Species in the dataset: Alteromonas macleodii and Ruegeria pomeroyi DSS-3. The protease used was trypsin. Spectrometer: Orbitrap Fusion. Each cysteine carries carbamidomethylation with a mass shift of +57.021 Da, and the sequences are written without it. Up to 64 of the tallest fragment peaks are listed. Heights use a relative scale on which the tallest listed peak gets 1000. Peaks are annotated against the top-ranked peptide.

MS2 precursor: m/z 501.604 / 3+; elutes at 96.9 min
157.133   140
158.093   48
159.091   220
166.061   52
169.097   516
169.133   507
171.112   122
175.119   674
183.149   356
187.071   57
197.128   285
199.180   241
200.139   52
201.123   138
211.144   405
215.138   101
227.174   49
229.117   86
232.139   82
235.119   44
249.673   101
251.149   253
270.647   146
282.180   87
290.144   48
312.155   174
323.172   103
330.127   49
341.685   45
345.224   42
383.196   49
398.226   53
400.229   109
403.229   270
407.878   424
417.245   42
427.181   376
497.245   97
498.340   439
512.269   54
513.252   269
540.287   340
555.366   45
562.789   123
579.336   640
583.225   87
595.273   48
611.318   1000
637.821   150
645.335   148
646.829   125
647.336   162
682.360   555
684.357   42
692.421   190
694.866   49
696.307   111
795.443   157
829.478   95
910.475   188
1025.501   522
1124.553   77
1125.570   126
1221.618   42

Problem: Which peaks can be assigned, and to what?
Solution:
* 158.093 = y1-NH3
* 169.097 = int. PA
* 169.133 = int. PV-CO
* 175.119 = y1
* 183.149 = a2
* 197.128 = int. PV
* 201.123 = int. DI-CO
* 211.144 = b2
* 229.117 = int. DI
* 251.149 = int. HL
* 270.647 = y4++
* 282.180 = b3
* 290.144 = y2
* 312.155 = int. PVD
* 330.127 = int. VDD
* 341.685 = y6++
* 398.226 = y7++
* 403.229 = y3
* 407.878 = y11+++
* 427.181 = int. PVDD
* 513.252 = y9++
* 540.287 = y4
* 562.789 = y10++
* 595.273 = int. PAPVDD
* 611.318 = y5
* 637.821 = y12-H2O++
* 646.829 = y12++
* 647.336 = y12++ isotope
* 682.360 = y6
* 795.443 = y7
* 910.475 = y8
* 1025.501 = y9
* 1124.553 = y10
* 1221.618 = y11

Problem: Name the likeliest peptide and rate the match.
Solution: LPAPVDDIAAHLDR (firm, 99%)